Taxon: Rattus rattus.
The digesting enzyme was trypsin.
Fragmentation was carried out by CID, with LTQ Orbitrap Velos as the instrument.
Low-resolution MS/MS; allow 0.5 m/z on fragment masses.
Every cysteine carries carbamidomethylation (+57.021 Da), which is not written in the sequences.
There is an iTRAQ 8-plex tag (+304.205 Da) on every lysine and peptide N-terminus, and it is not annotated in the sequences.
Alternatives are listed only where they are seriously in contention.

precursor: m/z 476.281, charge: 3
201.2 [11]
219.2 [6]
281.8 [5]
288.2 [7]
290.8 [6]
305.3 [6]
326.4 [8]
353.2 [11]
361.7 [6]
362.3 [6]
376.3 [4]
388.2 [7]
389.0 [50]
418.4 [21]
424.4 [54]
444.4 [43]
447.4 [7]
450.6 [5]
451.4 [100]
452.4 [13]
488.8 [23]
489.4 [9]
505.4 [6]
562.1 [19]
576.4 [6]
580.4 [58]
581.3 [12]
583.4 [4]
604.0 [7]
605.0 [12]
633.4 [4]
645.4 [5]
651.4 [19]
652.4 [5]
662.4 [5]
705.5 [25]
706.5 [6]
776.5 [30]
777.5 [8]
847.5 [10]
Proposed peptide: LSAEAAEK
P(correct): 99%
Alternatives: n/a
Formula: C48[13C]14H107N15[15N]2O20
Calculated monoisotopic mass: 1425.8289 Da
Order not fixed by the main ion series: S2-A3
Matched peaks:
y1: 451.4
y2: 580.4
y2 2+: 290.8
y3: 651.4
y3 2+: 326.4
y4 2+: 361.7
b1: 418.4
b3: 576.4
b4: 705.5
b5: 776.5
b5 2+: 389.0
b6: 847.5
b6 2+: 424.4
b7 2+: 488.8
y3-H2O: 633.4
y1 13C: 452.4
y2 13C: 581.3
y3 13C: 652.4
b4 13C: 706.5
b5 13C: 777.5